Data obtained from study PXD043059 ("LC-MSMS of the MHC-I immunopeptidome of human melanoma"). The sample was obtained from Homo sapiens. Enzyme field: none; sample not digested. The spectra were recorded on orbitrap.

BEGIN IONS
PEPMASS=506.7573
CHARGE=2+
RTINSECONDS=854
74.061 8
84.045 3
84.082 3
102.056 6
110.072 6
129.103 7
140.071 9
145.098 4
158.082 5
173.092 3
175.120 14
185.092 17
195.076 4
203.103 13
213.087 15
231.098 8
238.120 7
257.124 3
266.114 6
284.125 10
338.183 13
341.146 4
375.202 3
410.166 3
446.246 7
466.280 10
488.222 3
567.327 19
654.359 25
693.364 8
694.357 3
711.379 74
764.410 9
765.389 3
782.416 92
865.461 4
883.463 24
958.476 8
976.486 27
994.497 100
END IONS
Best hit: ETAGSTKYR [0.99]
Modifications: none
Chemical formula: C42H69N13O16
Theoretical neutral mass: 1011.4985 Da
Cleavages seen: 8 of 8
From protein: Ubiquitin carboxyl-terminal hydrolase 9X (USP9X, Q93008)
Protein positions: 1856-1864
Observed mass: 1011.500 Da
Fragment assignments:
- immonium T, 74.061
- immonium E-H2O, 84.045
- immonium K-NH3, 84.082
- a1, 102.056
- int TA-CO, 145.098
- int TA, 173.092
- y1, 175.120
- a2, 203.103
- b2-H2O, 213.087
- b2, 231.098
- b3-H2O, 284.125
- y2, 338.183
- b4-H2O, 341.146
- y3, 466.280
- y4, 567.327
- y5, 654.359
- y6-H2O, 693.364
- y6-NH3, 694.357
- y6, 711.379
- y7-H2O, 764.410
- y7-NH3, 765.389
- y7, 782.416
- y8-H2O, 865.461
- y8, 883.463